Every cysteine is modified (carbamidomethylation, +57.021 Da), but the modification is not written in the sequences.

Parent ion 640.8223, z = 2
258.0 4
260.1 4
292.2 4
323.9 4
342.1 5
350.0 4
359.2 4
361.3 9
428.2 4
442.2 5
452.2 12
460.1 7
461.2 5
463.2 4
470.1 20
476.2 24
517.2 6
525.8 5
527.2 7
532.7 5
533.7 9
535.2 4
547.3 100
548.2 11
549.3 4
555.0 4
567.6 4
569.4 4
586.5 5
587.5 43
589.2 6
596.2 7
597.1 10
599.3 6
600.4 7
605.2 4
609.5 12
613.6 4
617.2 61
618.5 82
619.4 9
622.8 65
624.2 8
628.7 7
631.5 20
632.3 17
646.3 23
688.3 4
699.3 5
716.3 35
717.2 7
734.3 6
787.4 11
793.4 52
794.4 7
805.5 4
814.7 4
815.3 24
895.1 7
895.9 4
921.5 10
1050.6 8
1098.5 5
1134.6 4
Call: ETEQFVADTLK
Certainty: very strong
Elemental formula: C56H89N13O21; Calculated monoisotopic mass: 1279.6296 Da; Explained intensity: 47%; Backbone bonds with an ion: 8 of 10; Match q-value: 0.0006; Source protein: S1 motif domain-containing protein (HNR31_003157, A0A7V9Z953); Residues: 388-398; Taxon: Thermaerobacillus caldiproteolyticus; Observed mass: 1279.630 Da; Order not shown by the fragments: E1-T2, L10-K11
Peak assignments:
y2	260.1
b3-H2O	342.1
y3	361.3
y8-H2O(2+)	452.2
a4	460.1
b4-H2O	470.1
y4	476.2
y9(2+)	525.8
y5	547.3
y5 M+1	548.2
b5-H2O	617.2
y6	646.3
b6-H2O	716.3
b6	734.3
b7-H2O	787.4
y7	793.4
y7 M+1	794.4
b7	805.5
y8	921.5
y9	1050.6

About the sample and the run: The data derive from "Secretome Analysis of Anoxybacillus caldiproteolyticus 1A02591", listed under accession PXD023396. The origin of the sample is Thermaerobacillus caldiproteolyticus. Experimental condition: strain: 1A02591; material: culture supernatant (secretome); medium: casein medium (0.3% casein, 0.2% yeast extract, artificial seawater, pH 7.5); time: 12 h growth at 55°C; extract: TCA/acetone precipitated proteins, trypsin digest; genome: JAEILW000000000. Digestion: trypsin. MS instrument: LTQ Orbitrap Elite | fragmentation: CID. Fragment tolerance: 0.5 m/z.